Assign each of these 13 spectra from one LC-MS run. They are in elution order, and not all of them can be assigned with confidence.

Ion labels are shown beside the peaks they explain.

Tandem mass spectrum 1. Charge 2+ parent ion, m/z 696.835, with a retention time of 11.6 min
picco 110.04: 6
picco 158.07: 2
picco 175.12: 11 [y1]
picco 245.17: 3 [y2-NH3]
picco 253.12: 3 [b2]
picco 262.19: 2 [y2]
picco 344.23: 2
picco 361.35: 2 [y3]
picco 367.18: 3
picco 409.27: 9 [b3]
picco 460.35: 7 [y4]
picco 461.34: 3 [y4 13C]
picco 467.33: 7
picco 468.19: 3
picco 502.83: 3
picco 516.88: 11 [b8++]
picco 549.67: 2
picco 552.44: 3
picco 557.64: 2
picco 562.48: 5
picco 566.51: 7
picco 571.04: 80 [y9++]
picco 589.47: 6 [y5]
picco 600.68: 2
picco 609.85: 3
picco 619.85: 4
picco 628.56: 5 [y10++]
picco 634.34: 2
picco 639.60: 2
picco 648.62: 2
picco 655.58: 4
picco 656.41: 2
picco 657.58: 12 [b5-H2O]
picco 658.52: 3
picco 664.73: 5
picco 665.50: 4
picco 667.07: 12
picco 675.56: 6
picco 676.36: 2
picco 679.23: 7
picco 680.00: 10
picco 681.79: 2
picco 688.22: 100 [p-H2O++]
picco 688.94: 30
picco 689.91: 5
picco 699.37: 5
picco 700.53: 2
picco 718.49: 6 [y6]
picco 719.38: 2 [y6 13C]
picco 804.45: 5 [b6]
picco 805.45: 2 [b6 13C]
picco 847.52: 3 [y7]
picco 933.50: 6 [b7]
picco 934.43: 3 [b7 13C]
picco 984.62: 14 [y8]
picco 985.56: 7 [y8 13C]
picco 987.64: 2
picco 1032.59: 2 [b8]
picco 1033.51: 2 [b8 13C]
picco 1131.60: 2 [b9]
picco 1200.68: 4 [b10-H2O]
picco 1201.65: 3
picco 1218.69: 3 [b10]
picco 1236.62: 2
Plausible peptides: {"HDRHEEEVVSR": "99%"}
Monoisotopic mass: 1391.6542 Da; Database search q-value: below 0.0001

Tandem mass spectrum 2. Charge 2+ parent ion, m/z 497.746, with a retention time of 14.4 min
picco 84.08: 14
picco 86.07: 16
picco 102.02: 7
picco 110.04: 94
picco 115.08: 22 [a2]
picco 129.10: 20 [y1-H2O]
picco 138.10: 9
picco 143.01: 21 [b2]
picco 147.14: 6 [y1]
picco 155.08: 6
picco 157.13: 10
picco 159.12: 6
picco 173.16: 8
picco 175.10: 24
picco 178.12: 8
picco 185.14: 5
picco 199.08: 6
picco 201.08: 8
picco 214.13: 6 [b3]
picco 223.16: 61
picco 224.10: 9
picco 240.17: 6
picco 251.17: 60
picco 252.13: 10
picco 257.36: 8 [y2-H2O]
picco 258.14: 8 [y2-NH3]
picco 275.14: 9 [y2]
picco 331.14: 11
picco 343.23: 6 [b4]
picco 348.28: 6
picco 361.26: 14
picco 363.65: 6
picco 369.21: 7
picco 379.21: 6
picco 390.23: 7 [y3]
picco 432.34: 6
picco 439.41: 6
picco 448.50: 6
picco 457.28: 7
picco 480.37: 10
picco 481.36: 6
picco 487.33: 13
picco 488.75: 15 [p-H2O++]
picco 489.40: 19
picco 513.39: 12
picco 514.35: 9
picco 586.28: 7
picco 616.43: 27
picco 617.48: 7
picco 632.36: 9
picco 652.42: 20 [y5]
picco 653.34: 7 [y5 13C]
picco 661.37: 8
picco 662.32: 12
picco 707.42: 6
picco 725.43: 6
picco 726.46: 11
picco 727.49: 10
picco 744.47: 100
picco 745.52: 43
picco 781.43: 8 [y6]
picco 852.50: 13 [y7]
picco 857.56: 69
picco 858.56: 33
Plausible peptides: {"AAAEYVDQK": "90%"}
Monoisotopic mass: 993.4767 Da; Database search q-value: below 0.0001

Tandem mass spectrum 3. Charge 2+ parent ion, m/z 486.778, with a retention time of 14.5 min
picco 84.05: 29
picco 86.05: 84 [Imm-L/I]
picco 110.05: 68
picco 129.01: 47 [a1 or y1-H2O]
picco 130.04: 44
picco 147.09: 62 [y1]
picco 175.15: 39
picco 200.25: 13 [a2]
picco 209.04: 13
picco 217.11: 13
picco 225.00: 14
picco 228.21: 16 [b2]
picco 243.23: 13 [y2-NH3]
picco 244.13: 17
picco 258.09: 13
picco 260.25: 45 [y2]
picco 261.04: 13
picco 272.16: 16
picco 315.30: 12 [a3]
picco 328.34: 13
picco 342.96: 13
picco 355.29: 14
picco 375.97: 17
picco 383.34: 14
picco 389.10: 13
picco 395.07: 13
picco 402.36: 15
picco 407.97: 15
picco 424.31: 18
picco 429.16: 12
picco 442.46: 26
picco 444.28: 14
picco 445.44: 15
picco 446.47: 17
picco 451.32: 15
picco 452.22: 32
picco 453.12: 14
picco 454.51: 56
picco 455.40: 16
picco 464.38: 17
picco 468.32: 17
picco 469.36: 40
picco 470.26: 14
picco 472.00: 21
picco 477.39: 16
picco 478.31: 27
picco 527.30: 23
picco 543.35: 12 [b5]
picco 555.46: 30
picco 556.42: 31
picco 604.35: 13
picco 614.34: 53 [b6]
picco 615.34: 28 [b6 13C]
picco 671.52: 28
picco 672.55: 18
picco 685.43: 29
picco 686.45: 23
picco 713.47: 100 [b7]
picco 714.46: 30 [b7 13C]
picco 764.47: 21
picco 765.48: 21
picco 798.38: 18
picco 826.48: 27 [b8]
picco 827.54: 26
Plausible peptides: {"RADEAAVLK": "99%"}
Monoisotopic mass: 971.5400 Da; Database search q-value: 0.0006

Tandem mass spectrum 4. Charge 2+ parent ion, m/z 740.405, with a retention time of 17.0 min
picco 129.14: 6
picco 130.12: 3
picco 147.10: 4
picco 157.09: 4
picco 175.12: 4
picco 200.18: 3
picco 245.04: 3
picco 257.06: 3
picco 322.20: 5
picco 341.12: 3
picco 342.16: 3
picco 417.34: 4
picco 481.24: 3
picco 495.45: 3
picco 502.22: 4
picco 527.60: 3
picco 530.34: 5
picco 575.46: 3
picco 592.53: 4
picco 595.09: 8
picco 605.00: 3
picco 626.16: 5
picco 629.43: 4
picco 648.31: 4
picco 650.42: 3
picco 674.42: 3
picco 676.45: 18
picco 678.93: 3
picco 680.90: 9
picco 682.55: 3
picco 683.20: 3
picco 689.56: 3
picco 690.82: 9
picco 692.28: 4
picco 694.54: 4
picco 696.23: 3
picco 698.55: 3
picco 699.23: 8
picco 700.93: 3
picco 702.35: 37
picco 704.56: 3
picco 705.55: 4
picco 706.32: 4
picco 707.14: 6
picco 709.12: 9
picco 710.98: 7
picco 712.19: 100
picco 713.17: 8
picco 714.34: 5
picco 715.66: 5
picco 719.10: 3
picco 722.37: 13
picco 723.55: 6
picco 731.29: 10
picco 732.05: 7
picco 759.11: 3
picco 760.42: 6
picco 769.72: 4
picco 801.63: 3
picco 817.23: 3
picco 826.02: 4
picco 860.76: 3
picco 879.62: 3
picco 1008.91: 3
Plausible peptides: not identified

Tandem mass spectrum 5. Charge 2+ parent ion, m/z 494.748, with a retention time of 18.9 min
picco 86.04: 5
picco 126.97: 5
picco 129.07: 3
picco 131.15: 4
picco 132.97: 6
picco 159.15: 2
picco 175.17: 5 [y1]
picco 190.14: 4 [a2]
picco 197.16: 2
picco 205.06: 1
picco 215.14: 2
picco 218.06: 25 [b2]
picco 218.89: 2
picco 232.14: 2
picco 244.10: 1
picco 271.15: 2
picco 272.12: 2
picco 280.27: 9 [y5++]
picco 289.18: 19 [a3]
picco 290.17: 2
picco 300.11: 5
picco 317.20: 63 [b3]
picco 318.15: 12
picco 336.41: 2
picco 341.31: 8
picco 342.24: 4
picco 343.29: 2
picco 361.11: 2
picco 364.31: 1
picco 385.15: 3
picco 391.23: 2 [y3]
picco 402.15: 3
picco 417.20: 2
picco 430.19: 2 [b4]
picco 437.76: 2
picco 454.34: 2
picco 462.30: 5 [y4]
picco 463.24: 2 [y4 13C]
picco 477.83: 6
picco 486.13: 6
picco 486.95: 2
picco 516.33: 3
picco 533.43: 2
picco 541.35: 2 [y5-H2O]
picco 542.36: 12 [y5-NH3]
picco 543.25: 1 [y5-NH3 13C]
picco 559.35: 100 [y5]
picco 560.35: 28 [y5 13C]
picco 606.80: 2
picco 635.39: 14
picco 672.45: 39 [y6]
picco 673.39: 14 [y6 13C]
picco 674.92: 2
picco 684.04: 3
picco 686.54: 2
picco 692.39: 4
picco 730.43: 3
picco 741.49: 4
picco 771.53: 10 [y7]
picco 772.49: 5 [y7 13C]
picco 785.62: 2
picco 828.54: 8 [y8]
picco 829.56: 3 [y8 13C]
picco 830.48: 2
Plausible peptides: {"C[Carbamidomethyl]GVLPASER": "99%"}
Monoisotopic mass: 987.4808 Da; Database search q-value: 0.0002

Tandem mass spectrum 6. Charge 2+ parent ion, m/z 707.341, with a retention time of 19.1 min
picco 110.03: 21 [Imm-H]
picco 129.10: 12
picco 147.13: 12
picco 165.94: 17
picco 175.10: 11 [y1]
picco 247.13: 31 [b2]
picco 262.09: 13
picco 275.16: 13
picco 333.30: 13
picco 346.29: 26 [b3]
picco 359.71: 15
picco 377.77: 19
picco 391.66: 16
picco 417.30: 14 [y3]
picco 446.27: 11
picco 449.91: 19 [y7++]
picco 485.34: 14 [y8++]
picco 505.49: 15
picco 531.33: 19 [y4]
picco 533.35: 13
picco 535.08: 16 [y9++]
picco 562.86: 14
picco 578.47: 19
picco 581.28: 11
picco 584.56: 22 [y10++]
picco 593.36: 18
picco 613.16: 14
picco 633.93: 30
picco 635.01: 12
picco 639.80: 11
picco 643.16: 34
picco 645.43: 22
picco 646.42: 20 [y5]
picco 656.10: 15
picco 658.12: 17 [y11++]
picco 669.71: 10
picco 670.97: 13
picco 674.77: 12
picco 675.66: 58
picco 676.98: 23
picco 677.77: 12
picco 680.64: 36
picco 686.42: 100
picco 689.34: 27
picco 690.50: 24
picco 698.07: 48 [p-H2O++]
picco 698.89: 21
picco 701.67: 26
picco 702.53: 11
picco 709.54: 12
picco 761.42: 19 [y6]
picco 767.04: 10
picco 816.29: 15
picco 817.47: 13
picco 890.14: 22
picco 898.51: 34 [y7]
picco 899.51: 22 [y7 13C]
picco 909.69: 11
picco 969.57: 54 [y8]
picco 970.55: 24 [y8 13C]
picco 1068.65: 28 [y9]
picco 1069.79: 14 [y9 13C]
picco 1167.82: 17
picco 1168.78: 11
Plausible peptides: {"VM[Oxidation]VVAHDDNIER": "99%"}
Monoisotopic mass: 1412.6718 Da; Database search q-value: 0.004

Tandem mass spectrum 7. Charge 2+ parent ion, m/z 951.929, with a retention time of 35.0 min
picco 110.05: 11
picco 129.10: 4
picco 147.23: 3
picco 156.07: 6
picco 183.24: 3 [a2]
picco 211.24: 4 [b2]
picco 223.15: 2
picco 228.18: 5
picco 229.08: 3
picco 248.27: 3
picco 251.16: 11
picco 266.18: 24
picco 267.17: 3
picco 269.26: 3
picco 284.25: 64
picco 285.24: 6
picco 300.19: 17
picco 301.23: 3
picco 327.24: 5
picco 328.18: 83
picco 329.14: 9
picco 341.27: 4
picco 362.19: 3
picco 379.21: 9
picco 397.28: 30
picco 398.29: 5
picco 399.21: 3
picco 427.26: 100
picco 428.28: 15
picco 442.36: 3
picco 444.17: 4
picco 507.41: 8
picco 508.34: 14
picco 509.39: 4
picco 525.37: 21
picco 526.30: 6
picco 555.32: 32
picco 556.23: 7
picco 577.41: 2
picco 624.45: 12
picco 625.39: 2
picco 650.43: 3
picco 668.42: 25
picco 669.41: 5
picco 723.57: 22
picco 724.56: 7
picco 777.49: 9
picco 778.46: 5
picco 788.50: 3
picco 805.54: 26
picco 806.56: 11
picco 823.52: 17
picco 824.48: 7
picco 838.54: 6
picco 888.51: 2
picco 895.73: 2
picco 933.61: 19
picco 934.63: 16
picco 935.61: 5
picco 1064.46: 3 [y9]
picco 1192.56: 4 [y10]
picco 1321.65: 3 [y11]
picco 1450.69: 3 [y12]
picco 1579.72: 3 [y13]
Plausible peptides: {"LPLEEEQTANENAEC[Carbamidomethyl]R": "90%"}
Monoisotopic mass: 1901.8425 Da; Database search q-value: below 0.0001

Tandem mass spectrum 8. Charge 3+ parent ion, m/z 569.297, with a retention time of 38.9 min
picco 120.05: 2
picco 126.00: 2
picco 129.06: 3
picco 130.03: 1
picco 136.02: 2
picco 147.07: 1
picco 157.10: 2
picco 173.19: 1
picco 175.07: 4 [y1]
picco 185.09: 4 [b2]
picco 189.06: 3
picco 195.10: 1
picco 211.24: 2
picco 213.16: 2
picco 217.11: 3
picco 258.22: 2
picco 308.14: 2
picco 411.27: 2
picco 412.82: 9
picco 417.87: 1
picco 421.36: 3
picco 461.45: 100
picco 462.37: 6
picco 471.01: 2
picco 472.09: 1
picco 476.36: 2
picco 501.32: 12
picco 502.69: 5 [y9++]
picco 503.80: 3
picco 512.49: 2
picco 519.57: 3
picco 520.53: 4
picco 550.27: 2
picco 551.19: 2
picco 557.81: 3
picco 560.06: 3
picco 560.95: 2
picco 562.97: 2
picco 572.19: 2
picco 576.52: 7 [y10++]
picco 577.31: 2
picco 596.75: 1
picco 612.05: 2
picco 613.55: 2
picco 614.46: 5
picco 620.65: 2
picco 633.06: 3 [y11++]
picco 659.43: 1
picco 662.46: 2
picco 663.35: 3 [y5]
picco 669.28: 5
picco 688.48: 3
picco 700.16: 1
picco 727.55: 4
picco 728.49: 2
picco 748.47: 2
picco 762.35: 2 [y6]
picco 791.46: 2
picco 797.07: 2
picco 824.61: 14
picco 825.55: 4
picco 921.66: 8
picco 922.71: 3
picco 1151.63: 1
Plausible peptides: {"LAEQIFGGQVHDVHR": "90%"}
Monoisotopic mass: 1704.8696 Da; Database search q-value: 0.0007

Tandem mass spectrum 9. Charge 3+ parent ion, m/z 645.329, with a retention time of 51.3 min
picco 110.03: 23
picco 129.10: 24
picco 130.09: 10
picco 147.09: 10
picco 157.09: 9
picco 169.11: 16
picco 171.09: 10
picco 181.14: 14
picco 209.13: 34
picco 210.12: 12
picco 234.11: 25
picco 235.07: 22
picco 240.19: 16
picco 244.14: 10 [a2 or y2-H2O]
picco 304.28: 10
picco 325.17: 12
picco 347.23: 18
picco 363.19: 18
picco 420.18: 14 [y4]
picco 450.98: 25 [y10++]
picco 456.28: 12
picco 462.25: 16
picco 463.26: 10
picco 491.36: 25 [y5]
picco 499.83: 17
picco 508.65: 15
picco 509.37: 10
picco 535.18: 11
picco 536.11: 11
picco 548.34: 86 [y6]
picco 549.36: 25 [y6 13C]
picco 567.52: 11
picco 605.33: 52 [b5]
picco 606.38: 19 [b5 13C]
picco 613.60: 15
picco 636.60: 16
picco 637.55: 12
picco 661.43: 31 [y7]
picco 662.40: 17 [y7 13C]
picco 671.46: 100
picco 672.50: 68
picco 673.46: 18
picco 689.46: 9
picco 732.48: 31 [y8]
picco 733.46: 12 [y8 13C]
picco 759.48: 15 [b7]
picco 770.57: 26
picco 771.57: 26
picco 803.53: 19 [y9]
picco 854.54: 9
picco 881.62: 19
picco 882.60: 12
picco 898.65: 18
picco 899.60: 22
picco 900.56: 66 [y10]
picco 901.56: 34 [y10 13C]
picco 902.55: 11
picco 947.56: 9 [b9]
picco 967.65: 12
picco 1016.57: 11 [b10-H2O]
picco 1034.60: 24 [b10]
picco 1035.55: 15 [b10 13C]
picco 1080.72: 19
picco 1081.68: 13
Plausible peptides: {"DRYGLPGSTSPAALGASASR": "99%"}
Monoisotopic mass: 1932.9654 Da; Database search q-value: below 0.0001

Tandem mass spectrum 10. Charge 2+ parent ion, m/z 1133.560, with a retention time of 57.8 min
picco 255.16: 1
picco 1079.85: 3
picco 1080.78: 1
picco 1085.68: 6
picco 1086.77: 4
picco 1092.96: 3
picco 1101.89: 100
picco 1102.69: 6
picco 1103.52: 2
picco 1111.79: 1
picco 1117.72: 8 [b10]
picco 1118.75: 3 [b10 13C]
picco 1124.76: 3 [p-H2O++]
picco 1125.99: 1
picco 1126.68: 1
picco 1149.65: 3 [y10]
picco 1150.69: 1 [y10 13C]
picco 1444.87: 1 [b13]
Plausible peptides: {"SQASIFVLRDPTEQSTSM[Oxidation]PR": "60%", "none of these": "40%"}

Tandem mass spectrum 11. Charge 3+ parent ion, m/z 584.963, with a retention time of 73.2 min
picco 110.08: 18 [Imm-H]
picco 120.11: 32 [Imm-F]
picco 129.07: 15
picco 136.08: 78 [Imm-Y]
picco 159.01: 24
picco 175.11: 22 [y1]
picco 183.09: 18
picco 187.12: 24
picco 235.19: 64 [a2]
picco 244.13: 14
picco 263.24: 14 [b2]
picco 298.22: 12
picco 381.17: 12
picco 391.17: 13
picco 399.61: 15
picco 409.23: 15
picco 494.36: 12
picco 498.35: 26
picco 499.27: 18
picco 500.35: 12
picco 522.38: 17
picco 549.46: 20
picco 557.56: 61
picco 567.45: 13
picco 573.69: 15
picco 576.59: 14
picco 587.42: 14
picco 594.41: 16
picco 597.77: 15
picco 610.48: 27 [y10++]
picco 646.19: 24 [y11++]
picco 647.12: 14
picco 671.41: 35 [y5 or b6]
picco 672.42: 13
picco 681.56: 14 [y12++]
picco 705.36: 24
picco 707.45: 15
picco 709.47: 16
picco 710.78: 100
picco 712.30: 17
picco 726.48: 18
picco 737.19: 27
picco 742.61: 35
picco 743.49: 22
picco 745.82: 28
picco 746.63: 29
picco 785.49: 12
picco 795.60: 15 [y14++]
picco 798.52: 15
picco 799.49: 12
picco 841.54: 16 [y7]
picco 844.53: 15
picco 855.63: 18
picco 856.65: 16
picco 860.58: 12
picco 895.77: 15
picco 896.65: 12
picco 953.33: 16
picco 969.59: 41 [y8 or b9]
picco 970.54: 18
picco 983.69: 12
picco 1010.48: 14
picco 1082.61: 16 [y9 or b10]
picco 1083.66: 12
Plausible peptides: {"YVEAAHIQGLSFFDR": "99%"}
Monoisotopic mass: 1751.8631 Da; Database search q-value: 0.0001

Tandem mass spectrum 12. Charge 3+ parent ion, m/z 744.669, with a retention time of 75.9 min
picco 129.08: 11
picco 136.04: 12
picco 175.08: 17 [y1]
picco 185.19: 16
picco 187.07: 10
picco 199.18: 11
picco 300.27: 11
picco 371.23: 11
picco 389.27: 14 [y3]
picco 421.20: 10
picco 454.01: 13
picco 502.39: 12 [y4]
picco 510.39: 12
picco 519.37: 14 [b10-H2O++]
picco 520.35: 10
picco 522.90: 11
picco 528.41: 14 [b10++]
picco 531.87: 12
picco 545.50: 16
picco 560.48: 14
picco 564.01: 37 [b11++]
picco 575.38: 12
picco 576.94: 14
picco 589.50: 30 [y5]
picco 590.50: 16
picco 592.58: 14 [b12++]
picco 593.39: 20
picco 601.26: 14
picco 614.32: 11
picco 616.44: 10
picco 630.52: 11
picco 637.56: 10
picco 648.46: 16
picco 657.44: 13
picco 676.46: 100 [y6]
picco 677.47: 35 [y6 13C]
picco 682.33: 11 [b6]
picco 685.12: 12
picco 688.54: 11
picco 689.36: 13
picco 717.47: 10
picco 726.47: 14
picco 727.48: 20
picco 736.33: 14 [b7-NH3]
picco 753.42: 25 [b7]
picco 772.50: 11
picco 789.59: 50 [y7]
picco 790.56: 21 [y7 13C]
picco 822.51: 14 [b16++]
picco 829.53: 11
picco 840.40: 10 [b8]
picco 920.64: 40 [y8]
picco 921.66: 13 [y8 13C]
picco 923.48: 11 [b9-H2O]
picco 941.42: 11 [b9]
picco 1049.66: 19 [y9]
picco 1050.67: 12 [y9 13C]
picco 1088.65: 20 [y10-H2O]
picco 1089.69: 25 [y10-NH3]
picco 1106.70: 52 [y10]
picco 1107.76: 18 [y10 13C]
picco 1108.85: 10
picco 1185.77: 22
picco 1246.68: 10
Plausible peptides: {"M[Oxidation]SAM[Oxidation]DNASTNAGEMISSLTLR": "99%"}
Monoisotopic mass: 2230.9868 Da; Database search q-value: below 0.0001

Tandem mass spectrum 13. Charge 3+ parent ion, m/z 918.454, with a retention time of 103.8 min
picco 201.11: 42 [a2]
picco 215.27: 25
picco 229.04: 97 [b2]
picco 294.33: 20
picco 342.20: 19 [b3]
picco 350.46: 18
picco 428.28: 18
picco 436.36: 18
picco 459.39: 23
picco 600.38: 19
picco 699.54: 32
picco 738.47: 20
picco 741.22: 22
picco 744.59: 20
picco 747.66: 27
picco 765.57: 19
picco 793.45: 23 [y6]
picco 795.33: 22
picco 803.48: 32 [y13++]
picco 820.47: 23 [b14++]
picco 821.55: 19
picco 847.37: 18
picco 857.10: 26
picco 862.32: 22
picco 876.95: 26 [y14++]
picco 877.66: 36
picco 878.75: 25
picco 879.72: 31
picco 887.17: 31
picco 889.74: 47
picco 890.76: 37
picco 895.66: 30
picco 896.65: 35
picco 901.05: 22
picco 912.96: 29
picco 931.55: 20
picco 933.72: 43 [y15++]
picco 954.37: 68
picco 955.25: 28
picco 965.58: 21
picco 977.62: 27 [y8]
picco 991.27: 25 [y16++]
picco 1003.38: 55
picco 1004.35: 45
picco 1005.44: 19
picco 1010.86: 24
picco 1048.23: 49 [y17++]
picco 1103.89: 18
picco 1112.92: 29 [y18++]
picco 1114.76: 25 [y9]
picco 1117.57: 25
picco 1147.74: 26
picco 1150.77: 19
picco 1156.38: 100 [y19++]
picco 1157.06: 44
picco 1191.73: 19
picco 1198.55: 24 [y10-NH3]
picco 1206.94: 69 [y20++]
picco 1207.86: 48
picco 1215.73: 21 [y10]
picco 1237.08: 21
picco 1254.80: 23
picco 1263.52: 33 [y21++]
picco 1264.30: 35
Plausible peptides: {"VELTSENDLFLNYTHALNEDLFR": "99%"}
Monoisotopic mass: 2752.3344 Da; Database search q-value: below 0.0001

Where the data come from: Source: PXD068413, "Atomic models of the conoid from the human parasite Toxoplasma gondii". The biological source of the sample is Toxoplasma gondii. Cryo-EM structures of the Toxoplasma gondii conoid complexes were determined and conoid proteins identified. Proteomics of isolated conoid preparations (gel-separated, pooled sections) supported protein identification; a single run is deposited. Enzyme used for proteolysis: trypsin. Instrument used: Orbitrap Eclipse. Fragment tolerance: 0.5 m/z.